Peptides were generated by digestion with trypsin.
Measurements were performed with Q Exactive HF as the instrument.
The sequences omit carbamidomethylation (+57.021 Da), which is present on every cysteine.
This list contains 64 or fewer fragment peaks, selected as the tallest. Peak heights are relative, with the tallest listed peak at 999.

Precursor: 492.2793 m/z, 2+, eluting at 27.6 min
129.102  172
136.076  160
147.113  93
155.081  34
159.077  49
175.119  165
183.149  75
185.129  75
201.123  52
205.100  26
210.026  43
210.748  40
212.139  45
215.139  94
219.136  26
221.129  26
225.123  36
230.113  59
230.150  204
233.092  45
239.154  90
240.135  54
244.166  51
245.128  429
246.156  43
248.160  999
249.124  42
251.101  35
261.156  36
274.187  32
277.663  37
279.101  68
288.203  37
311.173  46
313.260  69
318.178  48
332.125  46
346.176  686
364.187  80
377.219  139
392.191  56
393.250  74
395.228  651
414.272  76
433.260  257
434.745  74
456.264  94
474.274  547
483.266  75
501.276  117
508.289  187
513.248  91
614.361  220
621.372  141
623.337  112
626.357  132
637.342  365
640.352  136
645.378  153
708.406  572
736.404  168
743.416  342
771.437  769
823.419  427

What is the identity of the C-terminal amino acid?
K, lysine.

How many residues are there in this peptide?
Its length is 10 residues.

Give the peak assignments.
y1 +K	147.113
y2 +T	248.160
b3 +APA	240.135
b4 +A	311.173
b7 +TPQ	637.342
b8 +V	736.404
y1-H2O	129.102
y2-H2O	230.150
a3	212.139
a8	708.406
prec-H2O++	483.266

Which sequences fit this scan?
APAATPQVTK - fairly confident, 90%

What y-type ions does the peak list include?
y1 and y2.

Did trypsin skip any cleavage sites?
Missed sites: 0.

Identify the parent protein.
HTH La-type RNA-binding domain-containing protein (CHLRE_10g441200v5, A0A2K3DAI3), residues 18 to 27.

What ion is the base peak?
The ion observed at m/z 248.160 is y2. It represents the last 2 residues (TK), charge 1+.